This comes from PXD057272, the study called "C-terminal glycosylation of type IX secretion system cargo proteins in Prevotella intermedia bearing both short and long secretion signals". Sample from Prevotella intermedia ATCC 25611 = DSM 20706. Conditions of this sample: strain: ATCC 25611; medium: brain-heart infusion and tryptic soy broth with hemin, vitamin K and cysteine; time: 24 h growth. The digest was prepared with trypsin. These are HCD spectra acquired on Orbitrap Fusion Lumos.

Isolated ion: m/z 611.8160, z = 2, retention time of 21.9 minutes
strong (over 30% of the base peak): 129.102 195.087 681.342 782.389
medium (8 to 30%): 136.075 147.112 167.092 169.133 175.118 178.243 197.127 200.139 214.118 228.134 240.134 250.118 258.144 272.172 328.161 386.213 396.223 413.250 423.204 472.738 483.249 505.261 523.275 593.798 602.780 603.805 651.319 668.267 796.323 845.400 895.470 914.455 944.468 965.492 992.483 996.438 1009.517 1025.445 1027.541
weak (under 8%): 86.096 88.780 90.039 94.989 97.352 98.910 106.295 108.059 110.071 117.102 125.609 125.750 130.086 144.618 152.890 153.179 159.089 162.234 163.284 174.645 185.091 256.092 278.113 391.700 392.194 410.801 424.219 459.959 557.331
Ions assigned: 175.118 -> y1 +R, 272.172 -> y2 +P, 386.213 -> y3 +N, 523.275 -> y4 +H, 681.342 -> y6 +AS, 782.389 -> y7 +T, 391.700 -> y7^2, 895.470 -> y8 +I, 1009.517 -> y9 +N, 505.261 -> y9^2, 214.118 -> b3 +GGV, 328.161 -> b4 +N, 992.483 -> y9-NH3, 424.219 -> b5-NH3, 86.096 -> immonium L/I, 110.071 -> immonium H
Candidates, best first:
1) GGVNITASHNPR (0.99)
Molecular formula: C50H83N19O17; Monoisotopic mass: 1221.6214 Da; Matched intensity: 31%; Measured neutral mass: 1221.617 Da; Termini: one end was not made by the enzyme; Stretches of unproven order: G1-V3, A7-S8